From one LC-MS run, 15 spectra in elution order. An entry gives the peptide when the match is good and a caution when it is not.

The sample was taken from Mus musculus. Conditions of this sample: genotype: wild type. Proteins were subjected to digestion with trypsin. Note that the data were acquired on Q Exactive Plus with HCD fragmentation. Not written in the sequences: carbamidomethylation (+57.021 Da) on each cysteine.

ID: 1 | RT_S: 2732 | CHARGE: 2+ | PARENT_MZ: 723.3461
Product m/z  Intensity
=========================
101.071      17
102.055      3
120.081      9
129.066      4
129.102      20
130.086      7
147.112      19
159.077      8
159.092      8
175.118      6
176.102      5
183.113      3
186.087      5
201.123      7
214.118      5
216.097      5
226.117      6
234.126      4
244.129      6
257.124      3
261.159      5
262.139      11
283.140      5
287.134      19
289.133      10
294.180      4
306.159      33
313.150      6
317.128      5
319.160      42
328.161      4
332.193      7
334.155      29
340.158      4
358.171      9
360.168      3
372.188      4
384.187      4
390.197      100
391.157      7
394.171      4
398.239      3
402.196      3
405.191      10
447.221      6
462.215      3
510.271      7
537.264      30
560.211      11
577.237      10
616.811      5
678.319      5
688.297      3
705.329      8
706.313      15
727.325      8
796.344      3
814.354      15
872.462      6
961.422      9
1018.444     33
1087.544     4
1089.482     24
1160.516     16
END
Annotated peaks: none
Peptide candidates: no reliable match

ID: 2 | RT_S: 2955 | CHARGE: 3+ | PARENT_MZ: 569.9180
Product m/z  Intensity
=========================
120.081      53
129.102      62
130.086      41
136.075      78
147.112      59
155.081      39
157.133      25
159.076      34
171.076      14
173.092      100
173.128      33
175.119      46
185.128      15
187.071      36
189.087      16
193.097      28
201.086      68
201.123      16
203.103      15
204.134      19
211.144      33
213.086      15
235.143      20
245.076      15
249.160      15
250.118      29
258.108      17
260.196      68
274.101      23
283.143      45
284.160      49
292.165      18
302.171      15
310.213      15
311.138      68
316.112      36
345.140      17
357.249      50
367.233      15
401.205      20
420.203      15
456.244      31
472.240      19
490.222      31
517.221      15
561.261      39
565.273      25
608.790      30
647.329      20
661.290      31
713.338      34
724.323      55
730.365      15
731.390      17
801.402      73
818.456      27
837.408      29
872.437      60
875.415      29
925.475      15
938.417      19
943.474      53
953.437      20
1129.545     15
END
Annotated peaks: none
Peptide candidates: no confident match

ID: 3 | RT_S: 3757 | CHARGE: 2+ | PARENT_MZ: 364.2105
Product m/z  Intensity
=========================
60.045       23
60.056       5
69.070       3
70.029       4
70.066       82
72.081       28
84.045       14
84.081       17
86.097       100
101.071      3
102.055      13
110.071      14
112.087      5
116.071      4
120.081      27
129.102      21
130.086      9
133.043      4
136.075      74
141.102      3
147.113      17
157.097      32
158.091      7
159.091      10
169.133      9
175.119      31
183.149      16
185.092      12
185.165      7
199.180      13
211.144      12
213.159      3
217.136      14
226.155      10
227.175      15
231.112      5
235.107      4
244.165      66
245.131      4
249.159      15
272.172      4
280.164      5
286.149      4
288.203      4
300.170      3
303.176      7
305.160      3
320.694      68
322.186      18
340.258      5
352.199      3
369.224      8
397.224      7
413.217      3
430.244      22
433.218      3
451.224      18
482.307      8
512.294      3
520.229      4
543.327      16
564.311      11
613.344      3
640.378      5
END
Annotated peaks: 86.097 = Imm-L/I, 70.066 = Imm-P, 320.694 = y6++, 157.097 = a2+, 175.119 = y1+, 60.045 = a1+, 430.244 = y4+, 543.327 = y5+, 183.149 = int PL-CO, 211.144 = int PL, 185.092 = b2+, 158.091 = y1-NH3+, 640.378 = y6+, 112.087 = Imm-R-NH3, 280.164 = b3-H2O+, 413.217 = y4-NH3+
Peptide candidates:
  SPLSPAR 40%
  SPPASLR 5%

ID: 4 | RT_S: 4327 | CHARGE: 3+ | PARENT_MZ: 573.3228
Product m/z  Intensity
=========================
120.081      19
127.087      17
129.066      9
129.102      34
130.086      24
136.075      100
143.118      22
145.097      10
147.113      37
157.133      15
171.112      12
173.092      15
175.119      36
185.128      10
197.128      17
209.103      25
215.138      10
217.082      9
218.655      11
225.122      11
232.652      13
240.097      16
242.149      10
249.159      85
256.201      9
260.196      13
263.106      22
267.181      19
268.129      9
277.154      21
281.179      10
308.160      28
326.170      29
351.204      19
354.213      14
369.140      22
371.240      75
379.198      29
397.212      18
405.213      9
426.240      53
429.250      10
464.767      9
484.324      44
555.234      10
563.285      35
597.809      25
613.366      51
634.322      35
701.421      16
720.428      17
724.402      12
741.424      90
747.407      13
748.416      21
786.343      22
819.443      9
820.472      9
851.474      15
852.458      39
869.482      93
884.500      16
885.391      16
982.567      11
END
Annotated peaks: none
Peptide candidates: unknown

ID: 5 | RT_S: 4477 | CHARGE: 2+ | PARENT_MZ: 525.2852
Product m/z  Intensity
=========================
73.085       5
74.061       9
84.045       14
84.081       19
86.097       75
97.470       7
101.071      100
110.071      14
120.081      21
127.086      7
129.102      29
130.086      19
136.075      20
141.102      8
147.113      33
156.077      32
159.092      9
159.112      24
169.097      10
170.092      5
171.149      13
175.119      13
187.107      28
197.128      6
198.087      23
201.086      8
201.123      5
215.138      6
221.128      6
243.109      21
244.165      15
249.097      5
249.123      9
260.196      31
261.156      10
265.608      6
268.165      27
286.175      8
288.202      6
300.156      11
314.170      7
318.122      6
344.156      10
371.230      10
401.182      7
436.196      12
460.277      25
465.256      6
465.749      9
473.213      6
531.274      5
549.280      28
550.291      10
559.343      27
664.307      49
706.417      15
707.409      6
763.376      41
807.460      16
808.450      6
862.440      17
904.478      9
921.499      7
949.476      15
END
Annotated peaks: none
Peptide candidates: none found

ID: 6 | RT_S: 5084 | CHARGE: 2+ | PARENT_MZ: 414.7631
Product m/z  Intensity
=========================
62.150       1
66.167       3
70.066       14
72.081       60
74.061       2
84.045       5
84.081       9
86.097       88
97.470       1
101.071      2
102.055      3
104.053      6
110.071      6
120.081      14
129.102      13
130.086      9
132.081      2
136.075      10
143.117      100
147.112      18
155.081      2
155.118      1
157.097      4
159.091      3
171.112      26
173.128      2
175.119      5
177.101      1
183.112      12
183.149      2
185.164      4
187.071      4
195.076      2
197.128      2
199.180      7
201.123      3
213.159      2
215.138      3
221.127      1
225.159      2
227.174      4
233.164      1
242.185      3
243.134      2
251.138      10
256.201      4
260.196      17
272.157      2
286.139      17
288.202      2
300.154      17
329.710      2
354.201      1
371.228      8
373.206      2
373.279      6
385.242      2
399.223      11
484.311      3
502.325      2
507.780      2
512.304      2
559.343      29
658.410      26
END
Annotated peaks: 143.117 = a2+, 86.097 = Imm-L/I, 72.081 = Imm-V, 559.343 = y5+, 171.112 = b2+, 658.410 = y6+, 147.112 = y1+, 300.154 = int GEI, 286.139 = int VGE, 260.196 = y2+, 129.102 = y1-H2O+, 399.223 = int LVGE, 130.086 = y1-NH3+, 84.081 = Imm-K-NH3, 199.180 = int II-CO, 373.279 = y3+, 84.045 = Imm-E-H2O, 157.097 = int VG, 185.164 = int LV-CO, 227.174 = int II, 187.071 = int GE, 484.311 = y4-H2O+, 215.138 = int EI-CO, 102.055 = Imm-E, 242.185 = a3+, 502.325 = y4+, 329.710 = y6++, 213.159 = int LV, 243.134 = int EI
Peptide candidates:
  GLVGEIIK 90%
Mass error: -0.0 ppm

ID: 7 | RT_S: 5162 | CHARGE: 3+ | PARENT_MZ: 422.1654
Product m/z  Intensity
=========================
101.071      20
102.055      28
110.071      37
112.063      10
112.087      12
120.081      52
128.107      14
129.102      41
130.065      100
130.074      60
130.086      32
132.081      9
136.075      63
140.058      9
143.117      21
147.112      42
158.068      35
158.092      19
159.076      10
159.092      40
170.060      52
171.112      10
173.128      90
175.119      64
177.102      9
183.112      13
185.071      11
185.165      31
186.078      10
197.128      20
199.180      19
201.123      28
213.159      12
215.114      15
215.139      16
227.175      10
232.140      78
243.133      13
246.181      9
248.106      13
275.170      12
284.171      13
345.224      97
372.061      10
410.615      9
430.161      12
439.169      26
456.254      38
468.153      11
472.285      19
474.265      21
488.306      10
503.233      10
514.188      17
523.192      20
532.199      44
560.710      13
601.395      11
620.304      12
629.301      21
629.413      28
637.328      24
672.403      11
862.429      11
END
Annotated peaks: none
Peptide candidates: unknown

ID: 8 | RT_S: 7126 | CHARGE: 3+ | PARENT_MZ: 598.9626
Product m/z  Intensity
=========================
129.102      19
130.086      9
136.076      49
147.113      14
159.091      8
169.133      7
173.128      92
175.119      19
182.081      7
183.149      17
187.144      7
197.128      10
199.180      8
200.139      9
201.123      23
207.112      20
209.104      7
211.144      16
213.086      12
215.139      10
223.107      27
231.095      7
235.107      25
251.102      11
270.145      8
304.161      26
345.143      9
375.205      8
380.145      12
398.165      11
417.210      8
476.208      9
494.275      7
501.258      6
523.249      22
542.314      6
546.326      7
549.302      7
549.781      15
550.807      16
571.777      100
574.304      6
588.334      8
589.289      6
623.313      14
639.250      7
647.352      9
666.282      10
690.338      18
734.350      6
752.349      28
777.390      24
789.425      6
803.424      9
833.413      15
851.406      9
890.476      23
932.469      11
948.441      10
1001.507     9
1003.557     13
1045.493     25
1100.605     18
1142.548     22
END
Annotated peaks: none
Peptide candidates: unidentified

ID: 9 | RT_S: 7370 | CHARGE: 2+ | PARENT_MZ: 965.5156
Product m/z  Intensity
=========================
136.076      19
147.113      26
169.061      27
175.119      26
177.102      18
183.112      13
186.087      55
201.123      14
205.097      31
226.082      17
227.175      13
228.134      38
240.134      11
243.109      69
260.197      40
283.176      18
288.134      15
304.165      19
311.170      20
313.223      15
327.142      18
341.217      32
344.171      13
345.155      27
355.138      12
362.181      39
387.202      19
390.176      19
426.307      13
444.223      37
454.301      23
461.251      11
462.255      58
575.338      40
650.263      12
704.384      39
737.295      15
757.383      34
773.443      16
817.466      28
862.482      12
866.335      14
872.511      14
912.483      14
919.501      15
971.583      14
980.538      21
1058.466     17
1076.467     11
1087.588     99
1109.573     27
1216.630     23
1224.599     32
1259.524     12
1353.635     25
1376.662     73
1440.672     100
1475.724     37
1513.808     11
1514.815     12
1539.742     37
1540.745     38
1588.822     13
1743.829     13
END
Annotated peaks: none
Peptide candidates: unidentified

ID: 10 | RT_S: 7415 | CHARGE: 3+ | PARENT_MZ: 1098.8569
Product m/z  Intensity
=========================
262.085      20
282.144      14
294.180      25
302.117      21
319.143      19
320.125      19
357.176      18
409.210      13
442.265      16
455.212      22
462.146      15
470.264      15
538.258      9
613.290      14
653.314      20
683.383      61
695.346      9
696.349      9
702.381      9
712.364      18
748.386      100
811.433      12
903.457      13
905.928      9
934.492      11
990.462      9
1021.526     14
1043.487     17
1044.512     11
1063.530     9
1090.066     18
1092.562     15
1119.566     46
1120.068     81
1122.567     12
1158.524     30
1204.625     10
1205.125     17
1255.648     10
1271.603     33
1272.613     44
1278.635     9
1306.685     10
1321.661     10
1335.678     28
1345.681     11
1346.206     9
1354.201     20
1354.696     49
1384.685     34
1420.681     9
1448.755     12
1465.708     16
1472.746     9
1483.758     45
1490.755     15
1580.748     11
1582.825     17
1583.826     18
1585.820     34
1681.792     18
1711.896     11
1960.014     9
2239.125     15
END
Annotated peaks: none
Peptide candidates: no peptide assigned

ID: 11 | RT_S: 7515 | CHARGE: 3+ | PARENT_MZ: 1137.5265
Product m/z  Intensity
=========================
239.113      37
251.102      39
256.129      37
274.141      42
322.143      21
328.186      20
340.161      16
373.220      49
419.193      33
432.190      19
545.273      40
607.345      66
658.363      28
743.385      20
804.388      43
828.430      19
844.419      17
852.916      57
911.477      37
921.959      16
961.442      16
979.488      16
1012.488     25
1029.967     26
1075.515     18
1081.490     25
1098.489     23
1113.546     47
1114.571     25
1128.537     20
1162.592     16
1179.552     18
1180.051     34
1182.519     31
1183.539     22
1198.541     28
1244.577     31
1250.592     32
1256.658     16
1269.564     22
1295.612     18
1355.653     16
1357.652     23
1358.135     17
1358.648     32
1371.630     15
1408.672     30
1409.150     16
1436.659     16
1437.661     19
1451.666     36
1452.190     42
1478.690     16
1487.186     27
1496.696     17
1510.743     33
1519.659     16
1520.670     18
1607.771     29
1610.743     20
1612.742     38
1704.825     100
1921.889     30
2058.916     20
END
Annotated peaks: none
Peptide candidates: unknown

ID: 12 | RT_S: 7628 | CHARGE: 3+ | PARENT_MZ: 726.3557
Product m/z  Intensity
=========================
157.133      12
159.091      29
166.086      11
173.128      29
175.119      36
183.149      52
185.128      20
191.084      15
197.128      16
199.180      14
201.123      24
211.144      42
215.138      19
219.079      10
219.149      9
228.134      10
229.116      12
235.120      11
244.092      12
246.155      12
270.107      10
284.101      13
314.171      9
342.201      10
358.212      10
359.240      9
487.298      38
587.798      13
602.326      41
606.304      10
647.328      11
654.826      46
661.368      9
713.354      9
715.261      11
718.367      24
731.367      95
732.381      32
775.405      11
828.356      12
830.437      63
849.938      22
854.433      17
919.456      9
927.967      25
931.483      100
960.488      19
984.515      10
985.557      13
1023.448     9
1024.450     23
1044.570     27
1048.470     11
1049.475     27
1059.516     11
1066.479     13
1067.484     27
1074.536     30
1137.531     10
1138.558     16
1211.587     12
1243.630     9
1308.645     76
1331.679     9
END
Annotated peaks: none
Peptide candidates: no reliable match
Part of the spectrum fits: WNTDNTLGTEITVEDQLAR, charge 3, m/z 726.02; its peaks: 175.119 = y1+, 246.155 = y2+, 359.240 = y3+, 487.298 = y4+, 602.326 = y5+, 731.367 = y6+, 830.437 = y7+, 931.483 = y8+, 1044.570 = y9+, 1331.679 = y12+

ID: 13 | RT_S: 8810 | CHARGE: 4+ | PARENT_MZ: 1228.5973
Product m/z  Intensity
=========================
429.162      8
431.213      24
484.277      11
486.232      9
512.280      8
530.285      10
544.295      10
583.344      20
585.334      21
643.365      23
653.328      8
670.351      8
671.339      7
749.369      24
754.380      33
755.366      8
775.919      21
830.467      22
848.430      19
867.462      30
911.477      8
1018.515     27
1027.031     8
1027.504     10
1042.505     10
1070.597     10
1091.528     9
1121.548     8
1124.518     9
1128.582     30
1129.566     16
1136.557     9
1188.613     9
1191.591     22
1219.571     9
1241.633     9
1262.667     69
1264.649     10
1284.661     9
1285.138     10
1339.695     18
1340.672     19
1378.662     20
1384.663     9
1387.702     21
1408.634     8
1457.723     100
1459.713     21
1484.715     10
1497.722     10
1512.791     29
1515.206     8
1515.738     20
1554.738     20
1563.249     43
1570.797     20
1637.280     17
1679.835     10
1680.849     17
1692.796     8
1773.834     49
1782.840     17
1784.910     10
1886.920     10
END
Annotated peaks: none
Peptide candidates: unassigned

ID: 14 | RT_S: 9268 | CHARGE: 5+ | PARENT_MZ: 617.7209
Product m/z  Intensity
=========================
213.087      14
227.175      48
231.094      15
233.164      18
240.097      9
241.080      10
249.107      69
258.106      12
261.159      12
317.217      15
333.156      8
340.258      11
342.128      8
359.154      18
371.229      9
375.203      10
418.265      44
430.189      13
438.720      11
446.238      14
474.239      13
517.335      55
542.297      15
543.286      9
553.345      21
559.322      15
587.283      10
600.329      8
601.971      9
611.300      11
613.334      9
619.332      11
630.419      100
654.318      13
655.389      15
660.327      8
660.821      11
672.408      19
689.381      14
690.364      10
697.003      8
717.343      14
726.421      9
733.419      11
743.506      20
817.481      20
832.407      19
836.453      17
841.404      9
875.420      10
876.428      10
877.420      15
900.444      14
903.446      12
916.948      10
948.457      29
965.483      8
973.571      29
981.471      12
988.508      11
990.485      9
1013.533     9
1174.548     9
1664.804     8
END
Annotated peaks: none
Peptide candidates: unknown

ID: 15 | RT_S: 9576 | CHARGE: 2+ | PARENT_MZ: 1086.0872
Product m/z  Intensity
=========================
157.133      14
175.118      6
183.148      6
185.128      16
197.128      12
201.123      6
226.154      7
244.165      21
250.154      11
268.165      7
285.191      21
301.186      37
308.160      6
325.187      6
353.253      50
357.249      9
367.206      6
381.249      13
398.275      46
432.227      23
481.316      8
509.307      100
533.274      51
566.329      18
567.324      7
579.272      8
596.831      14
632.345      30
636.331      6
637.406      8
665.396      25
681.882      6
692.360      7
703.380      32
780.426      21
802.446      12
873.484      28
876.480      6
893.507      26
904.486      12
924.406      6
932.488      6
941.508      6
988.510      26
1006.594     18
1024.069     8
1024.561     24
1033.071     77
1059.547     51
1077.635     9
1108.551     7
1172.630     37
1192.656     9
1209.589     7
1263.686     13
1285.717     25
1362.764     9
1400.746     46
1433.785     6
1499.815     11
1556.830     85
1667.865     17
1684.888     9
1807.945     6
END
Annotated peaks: none
Peptide candidates: unidentified